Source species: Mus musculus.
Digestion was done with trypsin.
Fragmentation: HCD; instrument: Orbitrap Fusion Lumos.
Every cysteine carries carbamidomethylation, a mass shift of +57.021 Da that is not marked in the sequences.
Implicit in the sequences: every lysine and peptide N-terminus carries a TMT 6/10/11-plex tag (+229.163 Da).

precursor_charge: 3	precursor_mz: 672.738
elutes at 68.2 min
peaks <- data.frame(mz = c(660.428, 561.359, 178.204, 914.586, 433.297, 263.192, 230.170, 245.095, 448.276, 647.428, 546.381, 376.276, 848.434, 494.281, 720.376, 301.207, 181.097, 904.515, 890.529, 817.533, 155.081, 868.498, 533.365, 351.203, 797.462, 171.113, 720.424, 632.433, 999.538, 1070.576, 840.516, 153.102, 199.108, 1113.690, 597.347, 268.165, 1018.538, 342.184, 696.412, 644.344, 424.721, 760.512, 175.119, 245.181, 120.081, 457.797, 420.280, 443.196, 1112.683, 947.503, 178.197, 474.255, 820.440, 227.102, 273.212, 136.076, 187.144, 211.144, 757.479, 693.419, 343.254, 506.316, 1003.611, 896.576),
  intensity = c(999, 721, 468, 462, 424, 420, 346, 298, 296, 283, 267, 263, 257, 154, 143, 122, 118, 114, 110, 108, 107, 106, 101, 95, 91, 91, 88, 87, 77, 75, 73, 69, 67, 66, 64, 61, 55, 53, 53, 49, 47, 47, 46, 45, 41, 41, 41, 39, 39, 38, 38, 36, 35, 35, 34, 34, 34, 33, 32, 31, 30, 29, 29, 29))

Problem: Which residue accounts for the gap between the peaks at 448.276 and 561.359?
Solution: Spacing 113.083 -> leucine or isoleucine (L/I), residue mass 113.084.

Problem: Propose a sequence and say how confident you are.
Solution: AFLVPM[+15.9949]PTPGLTLGK (confidence 0.99)

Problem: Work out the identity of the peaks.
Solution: y1 = 376.276; y2 = 433.297; y3 = 546.381; y4 = 647.428; y5 = 760.512; y6 = 817.533; y7 = 914.586; y7²⁺ = 457.797; y9 = 1112.683; b1 = 301.207; b2 = 448.276; b3 = 561.359; b4 = 660.428; b5 = 757.479; b6 = 904.515; y7-H2O = 896.576; b6-CH4SO = 840.516; a1 = 273.212; a2 = 420.280; a3 = 533.365; a4 = 632.433; internal PG = 155.081; internal GL = 171.113; internal PT-H2O = 181.097; internal PT = 199.108; internal PM[+15.9949] = 245.095; internal PGL = 268.165; internal PM[+15.9949]PT = 443.196; Imm-F = 120.081; whole tag = 230.170

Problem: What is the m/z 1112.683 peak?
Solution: m/z 1112.683 is labelled y9, which refers to the last 9 residues (PTPGLTLGK), charge 1+.

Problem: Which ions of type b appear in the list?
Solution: b1, b2, b3, b4, b5 and b6.

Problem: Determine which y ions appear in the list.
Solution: y1, y2, y3, y4, y5, y6, y7 and y9.

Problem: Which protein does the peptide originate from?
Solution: Short-chain specific acyl-CoA dehydrogenase, mitochondrial (Acads, Q07417), residues 212 to 226.